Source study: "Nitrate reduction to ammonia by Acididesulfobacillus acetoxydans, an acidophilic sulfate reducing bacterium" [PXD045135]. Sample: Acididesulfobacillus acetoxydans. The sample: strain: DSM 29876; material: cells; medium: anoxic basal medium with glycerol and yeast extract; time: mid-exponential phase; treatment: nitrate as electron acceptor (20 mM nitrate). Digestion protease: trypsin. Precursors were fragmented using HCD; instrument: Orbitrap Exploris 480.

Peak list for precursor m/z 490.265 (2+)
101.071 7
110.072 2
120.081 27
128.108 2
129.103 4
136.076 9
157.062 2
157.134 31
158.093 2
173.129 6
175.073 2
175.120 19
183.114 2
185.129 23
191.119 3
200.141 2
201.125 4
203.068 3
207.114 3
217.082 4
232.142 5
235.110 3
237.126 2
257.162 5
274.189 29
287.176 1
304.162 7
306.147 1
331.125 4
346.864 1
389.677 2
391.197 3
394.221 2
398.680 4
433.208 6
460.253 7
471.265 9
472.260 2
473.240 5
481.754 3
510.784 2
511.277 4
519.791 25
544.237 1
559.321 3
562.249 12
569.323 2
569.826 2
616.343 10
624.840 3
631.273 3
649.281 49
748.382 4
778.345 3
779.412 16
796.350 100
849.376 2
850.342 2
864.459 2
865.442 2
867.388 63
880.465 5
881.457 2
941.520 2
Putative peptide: VTYGVGVER (prob. 0.99)
Mods: none
Molecular formula: C43H70N12O14
Calculated mass: 978.5134 Da
Share of listed intensity explained: 16%
Backbone bonds with an ion: 7 of 8
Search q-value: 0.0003
Species: Acididesulfobacillus acetoxydans
Marked peaks: 136.076 [immonium Y]; 158.093 [y1-17]; 173.129 [a2]; 175.120 [y1]; 183.114 [b2-18]; 201.125 [b2]; 304.162 [y2]; 460.253 [y4]; 481.754 [precursor-17^2]; 559.321 [y5]; 616.343 [y6]; 779.412 [y7]; 880.465 [y8]
Probably co-isolated: IAFSEEER (2+), giving 185.129 [b2]; 433.208 [y3]; 562.249 [y4]; 649.281 [y5]; 796.350 [y6]; 867.388 [y7]